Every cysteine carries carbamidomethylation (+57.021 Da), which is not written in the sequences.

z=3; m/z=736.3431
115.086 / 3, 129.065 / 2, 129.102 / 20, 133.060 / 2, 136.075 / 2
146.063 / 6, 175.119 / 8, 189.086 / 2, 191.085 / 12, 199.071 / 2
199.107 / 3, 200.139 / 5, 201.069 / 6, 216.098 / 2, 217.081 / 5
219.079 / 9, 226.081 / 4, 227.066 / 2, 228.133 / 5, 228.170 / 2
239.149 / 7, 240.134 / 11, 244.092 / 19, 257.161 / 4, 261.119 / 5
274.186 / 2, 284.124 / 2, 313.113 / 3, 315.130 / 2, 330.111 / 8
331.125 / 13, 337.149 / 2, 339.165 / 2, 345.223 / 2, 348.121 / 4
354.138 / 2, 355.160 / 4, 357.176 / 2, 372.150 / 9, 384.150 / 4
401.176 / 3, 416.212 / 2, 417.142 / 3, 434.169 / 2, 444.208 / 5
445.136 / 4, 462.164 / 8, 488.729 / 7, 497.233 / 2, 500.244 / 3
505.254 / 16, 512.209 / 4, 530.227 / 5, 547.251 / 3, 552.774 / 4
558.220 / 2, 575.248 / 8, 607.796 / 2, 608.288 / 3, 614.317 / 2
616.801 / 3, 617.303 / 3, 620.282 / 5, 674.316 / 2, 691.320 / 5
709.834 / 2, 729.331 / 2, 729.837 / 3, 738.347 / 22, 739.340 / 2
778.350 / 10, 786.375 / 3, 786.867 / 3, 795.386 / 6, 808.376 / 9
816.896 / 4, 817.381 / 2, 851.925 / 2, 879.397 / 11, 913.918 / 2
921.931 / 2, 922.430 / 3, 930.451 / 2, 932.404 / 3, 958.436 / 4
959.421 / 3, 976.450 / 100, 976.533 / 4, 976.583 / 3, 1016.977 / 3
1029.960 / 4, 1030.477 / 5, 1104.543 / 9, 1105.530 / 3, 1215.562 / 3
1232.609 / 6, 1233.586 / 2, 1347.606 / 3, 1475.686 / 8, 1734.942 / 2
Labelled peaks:
| m/z | ion |
|---|---|
| 175.119 | y1 +R |
| 274.186 | y2 +V |
| 345.223 | y3 +A |
| 505.254 | y4 +C |
| 620.282 | y5 +D |
| 691.320 | y6 +A |
| 778.350 | y7 +S |
| 879.397 | y8 +T |
| 976.450 | y9 +P |
| 488.729 | y9²⁺ |
| 1104.543 | y10 +K |
| 552.774 | y10²⁺ |
| 1232.609 | y11 +Q |
| 616.801 | y11²⁺ |
| 674.316 | y12²⁺ +D |
| 709.834 | y13²⁺ +A |
| 1475.686 | y14 +G |
| 738.347 | y14²⁺ |
| 816.896 | y15²⁺ +R(+0.98) |
| 930.451 | y17²⁺ +NL |
| 219.079 | b2 +MS |
| 348.121 | b3 +E |
| 462.164 | b4 +N |
| 575.248 | b5 +L |
| 257.161 | y2-NH3 |
| 958.436 | y9-H2O |
| 959.421 | y9-NH3 |
| 607.796 | y11-H2O²⁺ |
| 608.288 | y11-NH3²⁺ |
| 729.837 | y14-NH3²⁺ |
| 808.376 | y15-NH3²⁺ |
| 921.931 | y17-NH3²⁺ |
| 201.069 | b2-H2O |
| 330.111 | b3-H2O |
| 445.136 | b4-NH3 |
| 558.220 | b5-NH3 |
| 191.085 | a2 |
| 434.169 | a4 |
| 547.251 | a5 |
| 129.065 | GA internal |
| 189.086 | TS internal |
| 199.071 | SE-H2O internal |
| 199.107 | PT internal |
| 200.139 | NL-CO internal |
| 216.098 | EN-CO internal |
| 217.081 | SE internal |
| 226.081 | EN-H2O internal |
| 228.133 | NL internal |
| 244.092 | EN internal |
| 313.113 | SEN-H2O internal |
| 315.130 | ADQ internal |
| 331.125 | SEN internal |
| 339.165 | ENL-H2O internal |
| 357.176 | ENL internal |
| 372.150 | GADQ internal |
| 401.176 | R(+0.98)GAD internal |
| 444.208 | SENL internal |
| 617.303 | y11²⁺ 13C |
| 922.430 | y17-NH3²⁺ 13C |
Candidates, best first:
  MSENLR(+0.98)GADQKPTSADCAVR (confidence 99%)
Modified residues: citrullination on R6
Intensity explained: 73%
Protein match: SURP and G-patch domain-containing protein 2 (SUGP2, Q8IX01)
Position in protein: 640-659
Species: Homo sapiens
Measured neutral mass: 2206.007 Da

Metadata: Derived from Homo sapiens. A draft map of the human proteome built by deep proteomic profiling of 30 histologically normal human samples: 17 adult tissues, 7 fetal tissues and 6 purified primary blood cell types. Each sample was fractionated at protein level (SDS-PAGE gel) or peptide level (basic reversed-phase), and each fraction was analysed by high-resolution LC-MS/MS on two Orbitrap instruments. Sample conditions: clinical group: histologically normal; time: adult; material: retina; extract: basic reversed-phase peptide fractionation; method: basic reversed-phase fractionation, LTQ Orbitrap Elite; fraction: 19. Digestion protease: trypsin. The spectra were recorded with HCD fragmentation.